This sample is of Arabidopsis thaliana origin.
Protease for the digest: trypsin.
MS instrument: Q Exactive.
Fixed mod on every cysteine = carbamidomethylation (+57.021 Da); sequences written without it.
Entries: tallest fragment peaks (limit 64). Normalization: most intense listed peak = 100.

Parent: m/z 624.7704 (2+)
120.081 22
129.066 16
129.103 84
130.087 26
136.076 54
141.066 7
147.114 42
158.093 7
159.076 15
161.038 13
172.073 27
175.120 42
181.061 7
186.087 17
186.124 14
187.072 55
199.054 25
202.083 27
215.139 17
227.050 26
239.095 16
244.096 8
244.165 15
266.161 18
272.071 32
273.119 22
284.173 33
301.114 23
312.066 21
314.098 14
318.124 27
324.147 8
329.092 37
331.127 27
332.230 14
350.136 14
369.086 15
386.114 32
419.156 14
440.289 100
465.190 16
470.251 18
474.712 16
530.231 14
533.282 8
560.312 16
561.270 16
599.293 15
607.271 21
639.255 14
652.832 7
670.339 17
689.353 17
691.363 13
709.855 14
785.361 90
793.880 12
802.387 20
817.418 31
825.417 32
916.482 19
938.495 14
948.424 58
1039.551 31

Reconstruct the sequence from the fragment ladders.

The precursor, m/z 624.7704 with charge state 2+, has neutral mass 1247.526 Da.

y ions read from the C-terminal end; the starting point is water plus a proton (19.018):
y1 147.114: +128.096 = K
y2 284.173: +137.059 = H
y3 470.251: +186.078 = W
y4 599.293: +129.042 = E
y(n) 785.361: +186.068 = perhaps W, or A + D, or E + G (order unknown)
y(n) 948.424: +163.063 = Y
From the final y ion to the full peptide (MH+): 300.11 = perhaps H + Y, or N + W (order unknown)

Series: b; read from: N-terminus; start: a proton (1.007):
b(n) 172.073: +171.066 = perhaps G + N (order unknown)
b(n) 301.114: +129.041 = E

That gives <171.066>EY<186.068>EWHK; these steps do not settle the rest.

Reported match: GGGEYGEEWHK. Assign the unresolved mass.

GGG weighs 171.064, for the gap of 171.066.
GE weighs 186.064, for the gap of 186.068.
Whole peptide: calculated 1247.521 Da, measured 1247.526.

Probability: 99%
Peak assignments: 785.361 -> y6; 129.103 -> y1-H2O; 948.424 -> y7; 136.076 -> Y immonium; 147.114 -> y1; 284.173 -> y2; 172.073 -> b3; 130.087 -> y1-NH3; 301.114 -> b4; 273.119 -> a4; 266.161 -> y2-H2O; 470.251 -> y3; 474.712 -> y7++; 599.293 -> y4; 350.136 -> GEY internal; 530.231 -> y8-H2O++; 244.096 -> GGE internal